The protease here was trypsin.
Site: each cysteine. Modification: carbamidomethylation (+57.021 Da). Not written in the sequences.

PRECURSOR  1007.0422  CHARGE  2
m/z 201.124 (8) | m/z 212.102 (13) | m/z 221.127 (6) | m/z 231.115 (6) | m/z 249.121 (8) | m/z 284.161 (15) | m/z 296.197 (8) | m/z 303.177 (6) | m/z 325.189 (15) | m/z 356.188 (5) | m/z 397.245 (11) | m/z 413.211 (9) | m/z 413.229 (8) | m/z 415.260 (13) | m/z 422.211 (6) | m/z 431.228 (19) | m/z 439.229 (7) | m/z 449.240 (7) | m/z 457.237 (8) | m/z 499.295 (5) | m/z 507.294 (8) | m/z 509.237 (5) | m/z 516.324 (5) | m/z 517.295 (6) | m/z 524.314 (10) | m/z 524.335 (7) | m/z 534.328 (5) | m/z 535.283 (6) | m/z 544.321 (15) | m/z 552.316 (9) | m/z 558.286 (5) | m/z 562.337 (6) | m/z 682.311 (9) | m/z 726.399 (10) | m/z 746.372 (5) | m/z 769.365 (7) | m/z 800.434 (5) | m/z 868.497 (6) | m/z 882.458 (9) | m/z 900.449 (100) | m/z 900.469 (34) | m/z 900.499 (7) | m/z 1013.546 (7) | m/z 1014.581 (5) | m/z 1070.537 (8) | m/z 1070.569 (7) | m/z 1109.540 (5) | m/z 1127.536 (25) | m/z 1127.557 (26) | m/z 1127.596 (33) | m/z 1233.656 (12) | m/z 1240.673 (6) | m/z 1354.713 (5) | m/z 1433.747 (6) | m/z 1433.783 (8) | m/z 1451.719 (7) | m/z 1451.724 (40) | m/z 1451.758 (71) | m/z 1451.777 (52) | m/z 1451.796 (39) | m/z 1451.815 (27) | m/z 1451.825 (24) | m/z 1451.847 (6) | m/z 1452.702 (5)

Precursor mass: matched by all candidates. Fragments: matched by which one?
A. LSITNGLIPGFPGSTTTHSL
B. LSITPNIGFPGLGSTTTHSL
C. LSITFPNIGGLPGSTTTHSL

The answer is LSITFPNIGGLPGSTTTHSL, option C. How many b and y ions match? 8 for A, 8 for B and 13 for C.

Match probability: 99%
Explained peaks: {"201.124": "b2", "296.197": "b3-H2O", "325.189": "internal-PNI", "356.188": "y3", "397.245": "b4-H2O", "415.260": "b4", "439.229": "y4-H2O", "449.240": "internal-SITF", "457.237": "y4", "544.321": "b5-H2O", "552.316": "internal-PNIGGL", "558.286": "y5", "746.372": "y7", "868.497": "b8-H2O", "900.449": "y9", "1013.546": "y10", "1070.537": "y11", "1109.540": "y12-H2O", "1127.557": "y12", "1240.673": "y13", "1354.713": "b14", "1433.747": "y15-H2O", "1451.758": "y15"}